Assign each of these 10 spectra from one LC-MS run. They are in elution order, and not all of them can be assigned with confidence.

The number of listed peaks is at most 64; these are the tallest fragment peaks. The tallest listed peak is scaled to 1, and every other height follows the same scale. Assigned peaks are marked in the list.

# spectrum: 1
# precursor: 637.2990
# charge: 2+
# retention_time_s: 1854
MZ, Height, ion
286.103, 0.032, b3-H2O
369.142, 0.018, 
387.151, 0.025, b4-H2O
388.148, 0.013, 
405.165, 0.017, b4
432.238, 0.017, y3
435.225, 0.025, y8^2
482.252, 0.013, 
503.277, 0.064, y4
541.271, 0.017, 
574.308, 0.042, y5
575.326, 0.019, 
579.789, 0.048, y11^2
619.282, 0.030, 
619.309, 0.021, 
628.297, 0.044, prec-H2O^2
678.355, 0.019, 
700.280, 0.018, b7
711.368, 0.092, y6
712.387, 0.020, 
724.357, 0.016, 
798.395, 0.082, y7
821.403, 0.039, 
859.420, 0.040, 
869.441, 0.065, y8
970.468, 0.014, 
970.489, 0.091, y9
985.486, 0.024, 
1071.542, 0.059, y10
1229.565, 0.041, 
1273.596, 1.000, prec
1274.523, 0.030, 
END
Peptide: DSTTASHAAAWR
Posterior probability: 0.99
Modified residues: none
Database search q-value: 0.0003
Order not fixed by the main ion series: A10-R12

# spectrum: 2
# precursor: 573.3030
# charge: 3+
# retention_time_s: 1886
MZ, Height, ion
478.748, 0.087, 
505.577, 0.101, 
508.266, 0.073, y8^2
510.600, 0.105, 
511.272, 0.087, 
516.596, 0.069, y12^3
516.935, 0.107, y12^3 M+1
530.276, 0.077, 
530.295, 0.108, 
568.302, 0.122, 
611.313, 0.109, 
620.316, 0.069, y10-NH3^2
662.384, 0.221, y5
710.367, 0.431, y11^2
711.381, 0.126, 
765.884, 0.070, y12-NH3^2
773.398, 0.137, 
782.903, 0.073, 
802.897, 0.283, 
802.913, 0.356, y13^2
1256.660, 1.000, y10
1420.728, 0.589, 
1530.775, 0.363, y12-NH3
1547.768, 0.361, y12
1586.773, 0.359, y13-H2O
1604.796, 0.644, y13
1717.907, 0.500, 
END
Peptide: LGQYLQSEHPHRPR
Posterior probability: 0.90
Modified residues: none
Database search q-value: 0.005
Order not fixed by the main ion series: L5-Q6, S7-H9, P10-R14

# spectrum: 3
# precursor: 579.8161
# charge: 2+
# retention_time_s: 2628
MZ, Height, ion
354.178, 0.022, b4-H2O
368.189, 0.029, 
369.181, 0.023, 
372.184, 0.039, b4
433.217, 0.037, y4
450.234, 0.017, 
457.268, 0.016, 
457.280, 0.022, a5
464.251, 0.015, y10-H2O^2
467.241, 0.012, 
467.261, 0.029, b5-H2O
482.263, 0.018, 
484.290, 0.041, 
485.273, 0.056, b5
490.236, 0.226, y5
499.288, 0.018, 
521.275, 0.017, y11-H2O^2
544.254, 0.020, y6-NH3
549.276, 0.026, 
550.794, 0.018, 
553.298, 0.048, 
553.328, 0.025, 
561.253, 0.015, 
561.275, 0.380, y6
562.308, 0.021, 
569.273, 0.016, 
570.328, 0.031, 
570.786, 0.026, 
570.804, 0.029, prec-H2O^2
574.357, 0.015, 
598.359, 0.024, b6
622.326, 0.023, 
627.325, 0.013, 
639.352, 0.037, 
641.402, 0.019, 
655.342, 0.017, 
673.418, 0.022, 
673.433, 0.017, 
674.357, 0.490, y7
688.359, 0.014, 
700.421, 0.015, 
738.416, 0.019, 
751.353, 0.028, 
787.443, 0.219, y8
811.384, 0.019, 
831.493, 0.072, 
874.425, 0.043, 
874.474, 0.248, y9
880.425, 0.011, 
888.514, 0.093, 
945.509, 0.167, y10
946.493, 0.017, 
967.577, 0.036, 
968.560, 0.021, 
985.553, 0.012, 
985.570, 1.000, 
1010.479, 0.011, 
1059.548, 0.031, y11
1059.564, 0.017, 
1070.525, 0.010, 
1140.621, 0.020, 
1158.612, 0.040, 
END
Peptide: VNASLLAGSNGR
Posterior probability: 0.99
Modified residues: none
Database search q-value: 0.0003
Order not fixed by the main ion series: S9-R12

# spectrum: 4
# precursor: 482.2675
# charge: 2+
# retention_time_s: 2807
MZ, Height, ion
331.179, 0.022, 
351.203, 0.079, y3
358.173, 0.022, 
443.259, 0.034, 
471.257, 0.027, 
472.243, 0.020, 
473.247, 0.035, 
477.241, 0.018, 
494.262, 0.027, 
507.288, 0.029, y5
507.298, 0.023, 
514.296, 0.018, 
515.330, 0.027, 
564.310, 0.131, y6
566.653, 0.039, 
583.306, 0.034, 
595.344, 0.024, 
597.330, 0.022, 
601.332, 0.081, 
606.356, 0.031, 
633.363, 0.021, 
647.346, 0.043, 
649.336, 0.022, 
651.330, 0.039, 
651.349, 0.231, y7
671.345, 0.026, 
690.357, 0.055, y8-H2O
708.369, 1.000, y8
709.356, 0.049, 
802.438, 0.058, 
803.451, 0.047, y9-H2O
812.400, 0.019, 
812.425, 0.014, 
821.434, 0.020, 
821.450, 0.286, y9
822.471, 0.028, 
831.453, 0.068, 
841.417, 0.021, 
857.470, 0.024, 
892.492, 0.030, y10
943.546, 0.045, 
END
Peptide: AAIGSGGVFGK
Posterior probability: 0.99
Modified residues: none
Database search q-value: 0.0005
Order not fixed by the main ion series: G7-V8, F9-K11

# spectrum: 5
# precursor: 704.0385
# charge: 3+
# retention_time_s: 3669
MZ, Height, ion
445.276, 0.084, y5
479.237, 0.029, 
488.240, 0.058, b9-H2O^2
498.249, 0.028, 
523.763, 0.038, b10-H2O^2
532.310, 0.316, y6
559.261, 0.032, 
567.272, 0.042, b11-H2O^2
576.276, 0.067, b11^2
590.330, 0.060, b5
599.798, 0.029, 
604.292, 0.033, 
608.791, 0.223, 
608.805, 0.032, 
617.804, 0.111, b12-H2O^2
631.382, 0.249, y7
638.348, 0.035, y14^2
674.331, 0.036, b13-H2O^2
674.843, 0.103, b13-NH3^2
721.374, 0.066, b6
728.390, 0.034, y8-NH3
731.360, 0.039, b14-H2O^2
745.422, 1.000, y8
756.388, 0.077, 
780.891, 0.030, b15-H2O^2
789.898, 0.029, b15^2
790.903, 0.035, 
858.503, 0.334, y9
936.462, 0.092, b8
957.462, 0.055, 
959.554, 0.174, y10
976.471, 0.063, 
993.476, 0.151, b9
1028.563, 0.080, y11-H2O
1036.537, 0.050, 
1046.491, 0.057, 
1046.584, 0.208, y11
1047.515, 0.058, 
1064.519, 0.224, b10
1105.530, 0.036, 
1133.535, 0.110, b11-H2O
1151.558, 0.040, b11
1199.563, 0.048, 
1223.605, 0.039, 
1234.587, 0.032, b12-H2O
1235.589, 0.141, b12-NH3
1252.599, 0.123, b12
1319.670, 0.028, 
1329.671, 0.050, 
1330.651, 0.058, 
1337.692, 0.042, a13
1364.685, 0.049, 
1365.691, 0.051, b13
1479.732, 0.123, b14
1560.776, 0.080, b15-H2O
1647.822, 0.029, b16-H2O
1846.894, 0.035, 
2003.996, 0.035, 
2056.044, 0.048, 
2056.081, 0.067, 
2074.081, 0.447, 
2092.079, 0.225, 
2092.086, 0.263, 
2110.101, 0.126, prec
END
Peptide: VKFNTMNTGASTINVSGLGAK
Posterior probability: 0.99
Modified residues: none
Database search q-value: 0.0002
Order not fixed by the main ion series: V1-T5, G17-K21

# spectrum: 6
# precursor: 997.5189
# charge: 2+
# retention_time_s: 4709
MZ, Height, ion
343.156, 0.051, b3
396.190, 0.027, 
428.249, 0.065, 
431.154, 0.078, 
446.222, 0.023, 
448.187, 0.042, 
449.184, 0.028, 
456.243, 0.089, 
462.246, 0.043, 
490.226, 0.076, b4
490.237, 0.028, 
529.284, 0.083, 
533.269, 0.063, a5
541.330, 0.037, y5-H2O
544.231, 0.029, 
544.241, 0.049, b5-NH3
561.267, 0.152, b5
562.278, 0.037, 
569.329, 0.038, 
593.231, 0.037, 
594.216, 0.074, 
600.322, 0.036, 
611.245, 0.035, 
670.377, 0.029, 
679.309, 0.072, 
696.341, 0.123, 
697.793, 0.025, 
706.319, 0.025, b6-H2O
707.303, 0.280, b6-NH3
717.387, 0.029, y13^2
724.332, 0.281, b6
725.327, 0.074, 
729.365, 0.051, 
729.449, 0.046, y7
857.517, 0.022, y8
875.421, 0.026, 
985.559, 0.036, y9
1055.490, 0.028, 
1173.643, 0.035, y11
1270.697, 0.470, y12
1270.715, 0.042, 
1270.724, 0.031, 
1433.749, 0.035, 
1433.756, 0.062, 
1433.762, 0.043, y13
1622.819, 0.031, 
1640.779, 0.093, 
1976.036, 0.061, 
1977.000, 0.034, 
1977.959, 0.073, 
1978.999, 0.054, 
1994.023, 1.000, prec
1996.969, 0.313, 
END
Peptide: LDNFAYPSTQQGLEALVK
Posterior probability: 0.90
Modified residues: none
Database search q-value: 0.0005
Order not fixed by the main ion series: L1-N3, S8-T9, G12-K18

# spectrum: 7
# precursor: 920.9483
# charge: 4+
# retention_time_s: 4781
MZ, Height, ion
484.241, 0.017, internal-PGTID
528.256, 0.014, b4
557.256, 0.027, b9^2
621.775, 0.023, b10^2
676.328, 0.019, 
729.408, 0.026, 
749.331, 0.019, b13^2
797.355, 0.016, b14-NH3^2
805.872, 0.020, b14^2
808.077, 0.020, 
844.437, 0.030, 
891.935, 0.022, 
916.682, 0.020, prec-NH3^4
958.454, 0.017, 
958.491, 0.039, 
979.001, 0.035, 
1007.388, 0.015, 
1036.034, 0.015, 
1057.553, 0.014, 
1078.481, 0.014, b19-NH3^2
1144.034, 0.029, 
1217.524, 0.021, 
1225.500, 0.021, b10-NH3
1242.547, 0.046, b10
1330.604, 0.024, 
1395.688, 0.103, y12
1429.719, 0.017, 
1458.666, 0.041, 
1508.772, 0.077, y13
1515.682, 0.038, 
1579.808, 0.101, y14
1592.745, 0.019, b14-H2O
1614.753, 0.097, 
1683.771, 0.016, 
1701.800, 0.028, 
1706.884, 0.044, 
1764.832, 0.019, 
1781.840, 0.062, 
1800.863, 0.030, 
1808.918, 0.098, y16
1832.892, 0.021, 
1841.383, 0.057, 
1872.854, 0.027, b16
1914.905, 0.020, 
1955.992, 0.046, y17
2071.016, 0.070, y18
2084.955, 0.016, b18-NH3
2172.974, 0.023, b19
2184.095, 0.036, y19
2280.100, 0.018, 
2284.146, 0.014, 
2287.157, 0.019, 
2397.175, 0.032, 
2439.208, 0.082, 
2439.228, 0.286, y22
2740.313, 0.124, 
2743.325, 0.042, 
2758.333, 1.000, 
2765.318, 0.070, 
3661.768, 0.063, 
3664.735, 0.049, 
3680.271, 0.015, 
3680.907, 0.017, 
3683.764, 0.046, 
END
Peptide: YHVQNLDNEEPGTIDFTQAIPDDSYFKPSALR
Posterior probability: 0.90
Modified residues: none
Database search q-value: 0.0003
Order not fixed by the main ion series: Y1-Q4, N5-E9, P11-T13, T17-Q18, P21-R32

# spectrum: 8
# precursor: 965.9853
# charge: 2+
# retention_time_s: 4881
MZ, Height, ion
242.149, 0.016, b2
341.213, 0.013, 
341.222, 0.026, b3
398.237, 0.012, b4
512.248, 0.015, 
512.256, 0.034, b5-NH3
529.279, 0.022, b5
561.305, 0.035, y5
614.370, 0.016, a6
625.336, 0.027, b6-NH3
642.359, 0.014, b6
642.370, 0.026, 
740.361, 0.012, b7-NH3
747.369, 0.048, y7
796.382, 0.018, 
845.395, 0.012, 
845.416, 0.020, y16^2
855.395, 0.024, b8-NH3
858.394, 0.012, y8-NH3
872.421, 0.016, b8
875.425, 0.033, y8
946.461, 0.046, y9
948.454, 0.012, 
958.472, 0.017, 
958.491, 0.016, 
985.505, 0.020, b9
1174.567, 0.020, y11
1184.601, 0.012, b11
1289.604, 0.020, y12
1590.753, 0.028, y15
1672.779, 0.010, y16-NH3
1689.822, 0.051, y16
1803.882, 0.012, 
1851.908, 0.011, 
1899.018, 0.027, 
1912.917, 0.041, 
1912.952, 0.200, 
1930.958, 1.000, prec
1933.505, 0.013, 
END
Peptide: QLVGMLDDIAQGEGDLTR
Posterior probability: 0.99
Modified residues: none
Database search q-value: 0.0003
Order not fixed by the main ion series: Q1-L2, G12-E13, G14-R18

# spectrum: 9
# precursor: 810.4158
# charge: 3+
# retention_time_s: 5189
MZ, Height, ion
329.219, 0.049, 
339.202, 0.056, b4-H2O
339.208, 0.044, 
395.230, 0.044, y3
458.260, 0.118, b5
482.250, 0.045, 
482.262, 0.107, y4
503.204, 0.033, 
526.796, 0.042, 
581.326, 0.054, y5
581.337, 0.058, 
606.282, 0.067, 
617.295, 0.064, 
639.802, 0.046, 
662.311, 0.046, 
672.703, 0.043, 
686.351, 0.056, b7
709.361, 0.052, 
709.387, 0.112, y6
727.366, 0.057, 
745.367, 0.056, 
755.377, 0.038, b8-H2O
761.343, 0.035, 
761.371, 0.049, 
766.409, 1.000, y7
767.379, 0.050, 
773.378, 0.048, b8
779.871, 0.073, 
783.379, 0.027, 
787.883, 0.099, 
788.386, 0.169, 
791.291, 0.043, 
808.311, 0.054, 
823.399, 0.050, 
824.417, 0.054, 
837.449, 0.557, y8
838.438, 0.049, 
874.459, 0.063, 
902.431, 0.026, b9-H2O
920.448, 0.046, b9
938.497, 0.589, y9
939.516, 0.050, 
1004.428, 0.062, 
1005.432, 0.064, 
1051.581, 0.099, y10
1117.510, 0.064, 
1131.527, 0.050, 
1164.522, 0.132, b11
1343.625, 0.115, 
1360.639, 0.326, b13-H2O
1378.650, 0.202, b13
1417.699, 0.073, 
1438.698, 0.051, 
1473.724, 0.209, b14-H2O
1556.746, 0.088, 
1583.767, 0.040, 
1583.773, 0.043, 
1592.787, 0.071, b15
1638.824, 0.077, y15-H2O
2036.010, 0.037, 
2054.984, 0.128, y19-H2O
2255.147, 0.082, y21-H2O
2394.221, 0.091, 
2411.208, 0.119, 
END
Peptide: GVSLTNNSFEDLTLTAGQVSFTK
Posterior probability: 0.99
Modified residues: none
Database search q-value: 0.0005
Order not fixed by the main ion series: G1-T5, E10-D11, L12-T13, F21-K23

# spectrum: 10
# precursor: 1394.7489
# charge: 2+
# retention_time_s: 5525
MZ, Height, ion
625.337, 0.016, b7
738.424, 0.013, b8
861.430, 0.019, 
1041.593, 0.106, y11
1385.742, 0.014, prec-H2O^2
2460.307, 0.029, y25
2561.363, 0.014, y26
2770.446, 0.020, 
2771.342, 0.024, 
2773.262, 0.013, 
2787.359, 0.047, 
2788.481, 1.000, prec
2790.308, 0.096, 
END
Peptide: VQTPAGAIFTVM[Oxidation]SDVTIPAGGVATIDIK
Posterior probability: 0.60

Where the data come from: Septimatrevirus and Pbunavirus phages were isolated and characterized for host range against carbapenem-resistant Pseudomonas aeruginosa, cytotoxicity and cocktail stability. Proteomics was used to characterize a purified phage preparation (virion proteins); a single run is deposited. Proteins extracted in SDT buffer at 95°C, FASP digestion with trypsin, peptides extracted with formic acid/acetonitrile into PEG-preloaded vials; nanoLC (RSLC, 2-column, 108 min) DDA on timsTOF HT. Proteins were subjected to digestion with trypsin. Measured on timsTOF HT.